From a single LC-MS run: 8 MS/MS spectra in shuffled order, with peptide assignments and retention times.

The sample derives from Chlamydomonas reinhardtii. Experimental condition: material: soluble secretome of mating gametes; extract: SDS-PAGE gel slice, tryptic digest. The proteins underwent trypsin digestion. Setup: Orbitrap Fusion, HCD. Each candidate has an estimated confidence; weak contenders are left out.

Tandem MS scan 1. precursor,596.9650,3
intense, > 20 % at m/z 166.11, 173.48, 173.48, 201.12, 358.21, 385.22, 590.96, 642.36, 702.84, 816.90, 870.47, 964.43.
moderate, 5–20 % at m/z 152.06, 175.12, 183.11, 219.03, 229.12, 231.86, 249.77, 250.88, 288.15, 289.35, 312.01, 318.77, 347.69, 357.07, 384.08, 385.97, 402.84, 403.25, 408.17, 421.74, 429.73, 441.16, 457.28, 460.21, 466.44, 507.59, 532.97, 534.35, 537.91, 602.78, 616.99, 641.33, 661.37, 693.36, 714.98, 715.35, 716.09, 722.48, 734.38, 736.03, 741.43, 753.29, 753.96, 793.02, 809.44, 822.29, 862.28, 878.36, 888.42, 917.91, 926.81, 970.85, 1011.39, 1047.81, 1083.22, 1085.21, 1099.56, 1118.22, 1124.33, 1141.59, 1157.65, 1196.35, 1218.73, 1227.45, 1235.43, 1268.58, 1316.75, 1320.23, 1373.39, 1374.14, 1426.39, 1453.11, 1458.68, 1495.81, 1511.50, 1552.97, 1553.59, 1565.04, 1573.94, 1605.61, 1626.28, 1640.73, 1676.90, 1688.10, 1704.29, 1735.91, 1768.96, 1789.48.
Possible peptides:
  RLDSIGVENTEEN(deam)RR [98%]
Ion assignments: {"y2++": 166.11, "y1": 175.12, "y4++": 288.15, "b3": 385.22, "y7++": 460.21, "parent-H2O+++": 590.96, "y10++": 602.78, "b6": 642.36, "y12++": 702.84, "b7": 741.43, "y14++": 816.90, "b8": 870.47, "b13": 1458.68}
RT (min): 41.9

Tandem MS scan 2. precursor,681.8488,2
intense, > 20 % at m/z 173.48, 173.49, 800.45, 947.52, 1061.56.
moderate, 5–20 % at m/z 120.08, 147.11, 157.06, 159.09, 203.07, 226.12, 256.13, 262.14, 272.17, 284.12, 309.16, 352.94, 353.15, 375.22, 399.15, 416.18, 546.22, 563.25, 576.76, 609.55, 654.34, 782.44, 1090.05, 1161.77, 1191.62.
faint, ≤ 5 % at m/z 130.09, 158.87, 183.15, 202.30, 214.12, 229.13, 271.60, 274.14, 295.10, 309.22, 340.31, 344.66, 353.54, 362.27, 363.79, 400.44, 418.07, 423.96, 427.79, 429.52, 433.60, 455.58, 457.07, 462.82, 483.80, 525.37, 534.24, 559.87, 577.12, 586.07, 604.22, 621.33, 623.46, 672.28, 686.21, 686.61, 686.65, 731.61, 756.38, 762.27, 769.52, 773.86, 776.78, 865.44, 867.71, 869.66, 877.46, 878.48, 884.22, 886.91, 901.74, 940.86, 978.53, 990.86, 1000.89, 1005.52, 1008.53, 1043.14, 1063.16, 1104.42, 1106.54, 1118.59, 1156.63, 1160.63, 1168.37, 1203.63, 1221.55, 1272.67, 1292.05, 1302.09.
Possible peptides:
  N(deam)SVNFPQTVLDK [95%]
Ion assignments: {"Imm-F": 120.08, "y1-NH3": 130.09, "y1": 147.11, "b2": 203.07, "y2": 262.14, "a3": 274.14, "b3-H2O": 284.12, "y3": 375.22, "b4-NH3": 399.15, "b4": 416.18, "b5-NH3": 546.22, "b5": 563.25, "internal PQTVLD": 654.34, "y7-H2O": 782.44, "y7": 800.45, "y8": 947.52, "y9": 1061.56, "y10": 1160.63}
RT (min): 85.2

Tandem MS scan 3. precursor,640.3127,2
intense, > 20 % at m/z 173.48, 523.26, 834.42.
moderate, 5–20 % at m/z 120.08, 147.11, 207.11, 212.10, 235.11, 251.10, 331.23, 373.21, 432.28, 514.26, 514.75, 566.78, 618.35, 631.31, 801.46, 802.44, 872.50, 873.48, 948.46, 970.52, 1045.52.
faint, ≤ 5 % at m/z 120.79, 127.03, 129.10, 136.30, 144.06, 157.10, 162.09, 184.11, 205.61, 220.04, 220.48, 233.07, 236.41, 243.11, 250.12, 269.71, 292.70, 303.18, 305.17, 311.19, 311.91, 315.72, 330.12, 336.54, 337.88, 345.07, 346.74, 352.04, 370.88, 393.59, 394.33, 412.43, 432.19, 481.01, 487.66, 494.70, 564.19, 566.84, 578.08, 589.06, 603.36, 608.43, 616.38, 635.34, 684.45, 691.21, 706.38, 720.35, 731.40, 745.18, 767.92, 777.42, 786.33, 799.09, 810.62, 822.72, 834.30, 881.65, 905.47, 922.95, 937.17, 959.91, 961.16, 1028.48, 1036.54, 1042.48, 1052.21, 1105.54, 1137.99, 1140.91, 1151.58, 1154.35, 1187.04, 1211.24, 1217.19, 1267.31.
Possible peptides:
  FSPNSEDATALK [99%]
Ion assignments: {"Imm-F": 120.08, "y1-H2O": 129.10, "y1": 147.11, "a2": 207.11, "b2": 235.11, "y3": 331.23, "y4": 432.28, "y10-H2O++": 514.26, "y10-NH3++": 514.75, "y10++": 523.26, "y11++": 566.78, "y6": 618.35, "parent-H2O++": 631.31, "y8": 834.42, "y9": 948.46, "y10-NH3": 1028.48, "y10": 1045.52}
RT (min): 49.2

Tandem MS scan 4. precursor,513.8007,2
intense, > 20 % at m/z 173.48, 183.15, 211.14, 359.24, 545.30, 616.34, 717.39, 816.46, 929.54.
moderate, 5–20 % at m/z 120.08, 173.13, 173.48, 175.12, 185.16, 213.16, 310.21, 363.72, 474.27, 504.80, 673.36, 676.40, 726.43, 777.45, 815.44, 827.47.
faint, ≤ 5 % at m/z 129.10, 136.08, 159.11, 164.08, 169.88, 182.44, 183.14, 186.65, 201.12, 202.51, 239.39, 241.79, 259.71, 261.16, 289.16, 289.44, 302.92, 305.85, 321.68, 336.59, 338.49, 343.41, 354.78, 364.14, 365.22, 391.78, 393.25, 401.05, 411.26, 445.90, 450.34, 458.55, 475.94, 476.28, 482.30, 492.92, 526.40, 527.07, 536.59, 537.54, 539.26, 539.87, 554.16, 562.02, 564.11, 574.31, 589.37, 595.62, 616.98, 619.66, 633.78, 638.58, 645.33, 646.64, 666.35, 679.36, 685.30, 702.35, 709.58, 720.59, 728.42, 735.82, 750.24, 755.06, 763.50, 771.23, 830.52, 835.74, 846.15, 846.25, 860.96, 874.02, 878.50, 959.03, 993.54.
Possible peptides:
  PLVTAADALR [99%]
Ion assignments: {"internal VT-CO": 173.13, "y1": 175.12, "a2": 183.15, "internal LV-CO": 185.16, "internal VT": 201.12, "b2": 211.14, "internal LV": 213.16, "b3": 310.21, "y3": 359.24, "b4-H2O": 393.25, "b4": 411.26, "y4": 474.27, "b5": 482.30, "parent-H2O++": 504.80, "y5": 545.30, "y6": 616.34, "y7": 717.39, "y8": 816.46, "y9": 929.54}
RT (min): 66.1

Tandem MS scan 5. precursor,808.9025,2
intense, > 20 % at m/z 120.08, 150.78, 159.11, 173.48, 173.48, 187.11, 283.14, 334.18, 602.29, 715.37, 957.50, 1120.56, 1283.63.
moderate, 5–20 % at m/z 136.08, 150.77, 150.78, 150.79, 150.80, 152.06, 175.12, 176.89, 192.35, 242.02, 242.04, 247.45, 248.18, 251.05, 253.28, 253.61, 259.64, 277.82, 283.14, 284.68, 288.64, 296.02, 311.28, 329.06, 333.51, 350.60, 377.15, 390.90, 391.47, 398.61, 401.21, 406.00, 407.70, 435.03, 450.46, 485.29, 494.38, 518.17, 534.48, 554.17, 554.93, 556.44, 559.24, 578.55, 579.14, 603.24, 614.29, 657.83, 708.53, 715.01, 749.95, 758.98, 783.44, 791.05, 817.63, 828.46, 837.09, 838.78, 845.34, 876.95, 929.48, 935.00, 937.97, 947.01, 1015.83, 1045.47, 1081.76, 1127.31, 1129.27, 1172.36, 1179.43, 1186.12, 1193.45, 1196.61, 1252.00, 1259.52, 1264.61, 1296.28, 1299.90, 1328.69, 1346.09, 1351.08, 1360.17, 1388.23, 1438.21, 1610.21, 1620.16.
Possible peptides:
  SVFYYEILNSPER [99%]
Ion assignments: {"Imm-F": 120.08, "Imm-Y": 136.08, "a2": 159.11, "y1": 175.12, "b2": 187.11, "b3": 334.18, "y3": 401.21, "y5": 602.29, "internal FYYE": 603.24, "y6": 715.37, "y7": 828.46, "y8": 957.50, "y9": 1120.56, "y10": 1283.63}
RT (min): 100.0

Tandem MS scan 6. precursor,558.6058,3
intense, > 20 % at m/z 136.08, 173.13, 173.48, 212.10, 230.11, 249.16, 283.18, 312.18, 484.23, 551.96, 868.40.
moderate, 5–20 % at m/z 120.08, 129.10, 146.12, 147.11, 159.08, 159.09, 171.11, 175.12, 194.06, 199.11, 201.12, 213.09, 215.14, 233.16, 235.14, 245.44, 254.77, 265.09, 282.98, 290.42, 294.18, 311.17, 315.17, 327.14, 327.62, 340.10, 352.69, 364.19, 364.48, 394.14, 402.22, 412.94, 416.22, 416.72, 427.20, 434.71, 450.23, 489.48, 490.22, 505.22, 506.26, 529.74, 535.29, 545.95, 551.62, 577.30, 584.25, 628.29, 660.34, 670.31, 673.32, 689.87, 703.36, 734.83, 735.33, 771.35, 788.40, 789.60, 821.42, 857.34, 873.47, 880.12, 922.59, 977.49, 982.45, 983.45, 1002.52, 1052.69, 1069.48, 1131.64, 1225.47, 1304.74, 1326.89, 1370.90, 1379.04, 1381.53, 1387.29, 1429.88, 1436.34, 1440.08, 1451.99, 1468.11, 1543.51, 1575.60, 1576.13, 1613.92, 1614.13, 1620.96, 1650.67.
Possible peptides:
  GATVYLSNPTWGN(deam)HR [99%]
Ion assignments: {"Imm-Y": 136.08, "Imm-W": 159.09, "y1": 175.12, "b3-H2O": 212.10, "b3": 230.11, "b4-H2O": 311.17, "y2": 312.18, "internal LSN": 315.17, "y5-NH3++": 327.14, "internal TVY": 364.19, "y3": 427.20, "y7++": 434.71, "y4": 484.23, "y5": 670.31, "y11++": 673.32, "y6": 771.35, "b8-H2O": 788.40, "y7": 868.40, "y8": 982.45, "y9": 1069.48}
RT (min): 69.1

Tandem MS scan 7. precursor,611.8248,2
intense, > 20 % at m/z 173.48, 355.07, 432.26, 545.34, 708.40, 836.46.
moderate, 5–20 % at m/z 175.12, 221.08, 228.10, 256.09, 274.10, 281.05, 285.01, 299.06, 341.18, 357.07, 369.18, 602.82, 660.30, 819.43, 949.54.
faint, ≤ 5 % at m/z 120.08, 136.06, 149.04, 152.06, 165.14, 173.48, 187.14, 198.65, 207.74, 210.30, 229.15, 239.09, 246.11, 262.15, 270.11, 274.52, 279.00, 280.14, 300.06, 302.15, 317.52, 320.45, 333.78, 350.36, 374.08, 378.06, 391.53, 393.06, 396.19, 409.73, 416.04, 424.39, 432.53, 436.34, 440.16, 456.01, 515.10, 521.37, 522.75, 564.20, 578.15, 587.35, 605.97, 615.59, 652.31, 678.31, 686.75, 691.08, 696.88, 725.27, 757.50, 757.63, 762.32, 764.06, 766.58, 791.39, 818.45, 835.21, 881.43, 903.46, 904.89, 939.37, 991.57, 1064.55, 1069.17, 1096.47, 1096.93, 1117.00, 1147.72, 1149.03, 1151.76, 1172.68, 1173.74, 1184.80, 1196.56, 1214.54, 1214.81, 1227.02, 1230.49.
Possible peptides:
  N(deam)GTLQYIGLSR [99%]
Ion assignments: {"y1": 175.12, "a3": 246.11, "b3-H2O": 256.09, "y2": 262.15, "b3": 274.10, "b4-H2O": 369.18, "y7-H2O++": 409.73, "y4": 432.26, "y5": 545.34, "parent-H2O++": 602.82, "b6-H2O": 660.30, "b6": 678.31, "y6": 708.40, "b7": 791.39, "y7-H2O": 818.45, "y7-NH3": 819.43, "y7": 836.46, "y8": 949.54}
RT (min): 81.7

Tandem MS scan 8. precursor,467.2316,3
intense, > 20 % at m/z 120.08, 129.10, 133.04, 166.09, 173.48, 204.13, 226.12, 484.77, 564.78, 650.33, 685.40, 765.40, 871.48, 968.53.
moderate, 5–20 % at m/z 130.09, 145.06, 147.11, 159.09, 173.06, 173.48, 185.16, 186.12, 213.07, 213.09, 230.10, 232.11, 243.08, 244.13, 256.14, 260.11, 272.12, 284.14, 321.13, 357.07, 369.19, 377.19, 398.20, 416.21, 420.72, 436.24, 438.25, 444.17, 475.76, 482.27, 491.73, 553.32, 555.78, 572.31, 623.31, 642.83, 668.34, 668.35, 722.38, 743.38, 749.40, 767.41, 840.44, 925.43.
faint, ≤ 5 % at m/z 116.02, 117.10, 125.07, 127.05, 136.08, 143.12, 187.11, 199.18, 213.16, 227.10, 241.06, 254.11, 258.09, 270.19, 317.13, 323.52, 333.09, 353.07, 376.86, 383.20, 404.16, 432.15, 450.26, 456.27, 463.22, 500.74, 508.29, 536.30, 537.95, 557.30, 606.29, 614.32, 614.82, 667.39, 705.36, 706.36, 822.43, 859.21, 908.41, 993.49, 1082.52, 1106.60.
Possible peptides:
  N(deam)GVC(cam)PWLRPDGK [99%]
Ion assignments: {"y1-H2O": 129.10, "y1-NH3": 130.09, "Imm-C(cam)": 133.04, "a2": 145.06, "y1": 147.11, "Imm-W": 159.09, "b2": 173.06, "y2-H2O": 186.12, "y2-NH3": 187.11, "y2": 204.13, "internal PD": 213.09, "internal C(cam)P-CO": 230.10, "internal VC(cam)-CO": 232.11, "a3": 244.13, "b3-H2O": 254.11, "internal PW-CO": 256.14, "internal C(cam)P": 258.09, "internal VC(cam)": 260.11, "internal LR": 270.19, "b3": 272.12, "internal PW": 284.14, "internal GVC(cam)": 317.13, "internal RPD": 369.19, "y9+++": 376.86, "y4-H2O": 398.20, "a4": 404.16, "y4": 416.21, "b4": 432.15, "y7++": 436.24, "internal C(cam)PW": 444.17, "internal WLR": 456.27, "y8-H2O++": 475.76, "internal LRPD": 482.27, "y8++": 484.77, "internal PWLR": 553.32, "y9-H2O++": 555.78, "y9++": 564.78, "y5": 572.31, "y10++": 614.32, "y10++ M+1": 614.82, "y11++": 642.83, "y6-H2O": 667.39, "y6": 685.40, "internal PWLRPD": 765.40, "y7": 871.48, "y8": 968.53}
RT (min): 71.4